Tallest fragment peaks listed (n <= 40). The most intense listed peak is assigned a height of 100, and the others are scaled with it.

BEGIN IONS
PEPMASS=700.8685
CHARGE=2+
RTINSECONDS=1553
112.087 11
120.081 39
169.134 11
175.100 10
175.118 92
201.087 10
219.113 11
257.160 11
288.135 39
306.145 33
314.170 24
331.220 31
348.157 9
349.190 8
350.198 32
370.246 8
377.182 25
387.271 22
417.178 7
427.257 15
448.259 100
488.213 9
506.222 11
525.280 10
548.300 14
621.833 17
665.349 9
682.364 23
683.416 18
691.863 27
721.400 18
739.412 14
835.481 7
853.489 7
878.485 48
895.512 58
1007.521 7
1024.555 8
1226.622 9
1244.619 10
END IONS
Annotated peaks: y1 = 175.118 | y2 = 331.220 | y6 2+ = 350.198 | y8 = 895.512 | y8 2+ = 448.259 | y9 = 1024.555 | y10 2+ = 548.300 | y11 2+ = 621.833 | y12 2+ = 665.349 | b3 = 306.145 | b4 = 377.182 | b5 = 506.222 | b12 = 1226.622 | y6-NH3 = 682.364 | y8-NH3 = 878.485 | y9-NH3 = 1007.521 | b3-H2O = 288.135 | b5-H2O = 488.213 | a4 = 349.190 | precursor-H2O 2+ = 691.863 | int AE = 201.087 | int FA = 219.113 | int FAE = 348.157 | int PAAER = 525.280 | imm R-NH3 = 112.087 | imm F = 120.081
Proposed sequence: ASFAEPVPAAERR
How sure: 0.99
Modified residues: none
Mass error: +1.2 ppm
Explained intensity: 79%
Bond coverage: 8 of 12
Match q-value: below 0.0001
Source protein: Zinc protease (FRAAL6042, Q0RD08)
Location: 246-258
Protein's organism: Frankia alni
Precursor neutral mass: 1399.722 Da
Stretches of unproven order: P6-V7, P8-E11

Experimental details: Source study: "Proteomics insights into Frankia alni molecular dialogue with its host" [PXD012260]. The sample was prepared from Frankia alni ACN14a. Recorded for this sample: strain: ACN14a. The protease used was trypsin. Mass spectrometer: Q Exactive.